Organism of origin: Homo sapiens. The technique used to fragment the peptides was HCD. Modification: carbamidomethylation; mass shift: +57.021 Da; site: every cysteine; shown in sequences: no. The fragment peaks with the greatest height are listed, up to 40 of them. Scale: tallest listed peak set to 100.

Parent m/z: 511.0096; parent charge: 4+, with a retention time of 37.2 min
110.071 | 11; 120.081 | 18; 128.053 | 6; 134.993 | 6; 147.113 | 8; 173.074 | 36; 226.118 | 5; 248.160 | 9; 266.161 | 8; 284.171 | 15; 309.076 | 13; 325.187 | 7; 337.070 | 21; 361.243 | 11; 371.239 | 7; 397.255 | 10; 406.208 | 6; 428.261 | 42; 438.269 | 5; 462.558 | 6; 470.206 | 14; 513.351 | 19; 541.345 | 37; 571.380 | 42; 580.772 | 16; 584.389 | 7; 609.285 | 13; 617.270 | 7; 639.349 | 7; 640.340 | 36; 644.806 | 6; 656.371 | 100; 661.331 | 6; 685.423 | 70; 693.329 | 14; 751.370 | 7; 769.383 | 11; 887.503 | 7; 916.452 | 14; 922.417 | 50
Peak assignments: 147.113 y1 +K | 284.171 y2 +H | 397.255 y3 +I | 640.340 y6 +GAD | 769.383 y7 +E | 916.452 y8 +F | 580.772 y10^2+ +PM(ox) | 609.285 y11^2+ +G | 644.806 y12^2+ +A | 693.329 y13^2+ +P | 462.558 y13^3+ | 371.239 b3 +RIT | 428.261 b4 +G | 541.345 b5 +L | 656.371 b6 +D | 266.161 y2-H2O | 751.370 y7-H2O | 661.331 y13-CH4SO^2+ | 639.349 b6-NH3 | 513.351 a5 | 226.118 int(PAG) | 470.206 int(PAGPM(ox)) | 617.270 int(PAGPM(ox)F) | 110.071 imm. H | 120.081 imm. F
Top hit: RITGLDPAGPM(ox)FEGADIHK, 99%
PTMs: oxidation on M11
Formula: C89H141N25O28S
Explained intensity: 59%
Bond coverage: 13 of 18
Taxon: Homo sapiens
Precursor neutral mass: 2040.009 Da
Order not shown by the fragments: R1-T3, P10-M11, G14-D16